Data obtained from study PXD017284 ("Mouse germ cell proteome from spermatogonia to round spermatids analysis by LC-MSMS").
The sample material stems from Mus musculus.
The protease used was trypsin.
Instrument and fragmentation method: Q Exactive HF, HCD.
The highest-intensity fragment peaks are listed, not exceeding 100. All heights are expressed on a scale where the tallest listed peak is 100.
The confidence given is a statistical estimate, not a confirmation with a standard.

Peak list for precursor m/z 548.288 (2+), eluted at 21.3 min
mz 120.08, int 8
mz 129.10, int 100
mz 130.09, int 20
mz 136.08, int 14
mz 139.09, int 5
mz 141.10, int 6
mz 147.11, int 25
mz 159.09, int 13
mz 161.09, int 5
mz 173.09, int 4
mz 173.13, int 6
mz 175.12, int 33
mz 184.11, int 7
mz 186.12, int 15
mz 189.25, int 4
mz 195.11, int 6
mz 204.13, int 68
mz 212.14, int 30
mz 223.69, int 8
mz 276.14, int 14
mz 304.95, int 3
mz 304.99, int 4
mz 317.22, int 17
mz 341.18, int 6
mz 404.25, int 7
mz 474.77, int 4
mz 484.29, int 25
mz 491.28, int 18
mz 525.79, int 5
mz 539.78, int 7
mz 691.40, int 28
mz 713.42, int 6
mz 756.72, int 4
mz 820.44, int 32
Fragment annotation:
129.10  y1-18
130.09  y1-17
147.11  y1
186.12  y2-18
204.13  y2
212.14  b2-64
276.14  b2
317.22  y3
341.18  b3-64
404.25  y4
474.77  y9^2
491.28  y5
539.78  prec-17^2
691.40  y7
820.44  y8
Putative IDs:
#1 M(ox)KESLSSIGK (confidence 0.99)
Modified residues: oxidation on M1 | Elemental formula: C45H82N12O17S | Calculated mass: 1094.5642 Da | Source protein: Protein FAM136A (Fam136a, Q9CR98) | Taxon: Mus musculus | Observed mass: 1094.561 Da | Residues whose order the peaks leave open: S4-L5